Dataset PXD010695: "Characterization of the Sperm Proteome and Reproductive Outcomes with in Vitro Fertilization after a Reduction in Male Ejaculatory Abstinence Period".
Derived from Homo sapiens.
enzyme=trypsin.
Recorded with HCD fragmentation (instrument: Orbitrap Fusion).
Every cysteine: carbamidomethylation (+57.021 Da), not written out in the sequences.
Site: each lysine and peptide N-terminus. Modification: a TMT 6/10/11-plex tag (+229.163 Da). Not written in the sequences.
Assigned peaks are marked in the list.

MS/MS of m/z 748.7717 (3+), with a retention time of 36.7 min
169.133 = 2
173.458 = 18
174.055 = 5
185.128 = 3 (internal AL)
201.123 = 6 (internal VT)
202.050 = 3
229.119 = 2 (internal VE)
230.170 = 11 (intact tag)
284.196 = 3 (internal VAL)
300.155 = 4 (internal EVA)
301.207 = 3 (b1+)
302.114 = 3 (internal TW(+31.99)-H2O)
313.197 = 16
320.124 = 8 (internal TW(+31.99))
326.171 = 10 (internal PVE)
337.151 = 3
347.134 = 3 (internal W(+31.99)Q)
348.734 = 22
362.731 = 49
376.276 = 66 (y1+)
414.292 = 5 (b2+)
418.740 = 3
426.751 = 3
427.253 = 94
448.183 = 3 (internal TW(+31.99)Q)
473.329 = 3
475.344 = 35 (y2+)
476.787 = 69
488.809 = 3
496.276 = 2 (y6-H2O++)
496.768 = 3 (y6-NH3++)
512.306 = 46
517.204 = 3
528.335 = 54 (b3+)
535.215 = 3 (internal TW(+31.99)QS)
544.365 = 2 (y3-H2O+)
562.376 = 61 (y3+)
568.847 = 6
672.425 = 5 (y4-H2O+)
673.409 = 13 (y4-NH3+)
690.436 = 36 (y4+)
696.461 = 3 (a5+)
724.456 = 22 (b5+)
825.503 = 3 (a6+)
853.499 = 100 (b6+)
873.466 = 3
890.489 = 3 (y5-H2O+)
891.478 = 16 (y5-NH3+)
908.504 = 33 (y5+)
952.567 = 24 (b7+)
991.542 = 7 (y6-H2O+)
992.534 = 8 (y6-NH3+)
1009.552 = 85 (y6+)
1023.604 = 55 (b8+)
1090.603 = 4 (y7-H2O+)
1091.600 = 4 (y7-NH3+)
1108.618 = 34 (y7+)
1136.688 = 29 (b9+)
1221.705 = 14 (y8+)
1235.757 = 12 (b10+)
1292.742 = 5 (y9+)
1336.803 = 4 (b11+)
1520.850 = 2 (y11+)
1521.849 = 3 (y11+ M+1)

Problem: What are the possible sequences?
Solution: ALNPVEVALVTW(+31.99)QSVK
Confidence in the match: 90%

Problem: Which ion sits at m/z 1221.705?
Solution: m/z 1221.705 is identified as y8+, representing the last 8 residues (LVTWQSVK), charge 1+.

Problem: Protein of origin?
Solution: Nuclear pore membrane glycoprotein 210-like (NUP210L, Q5VU65), residues 656 to 671.

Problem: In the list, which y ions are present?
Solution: y1, y2, y3, y4, y5, y6, y7, y8, y9 and y11.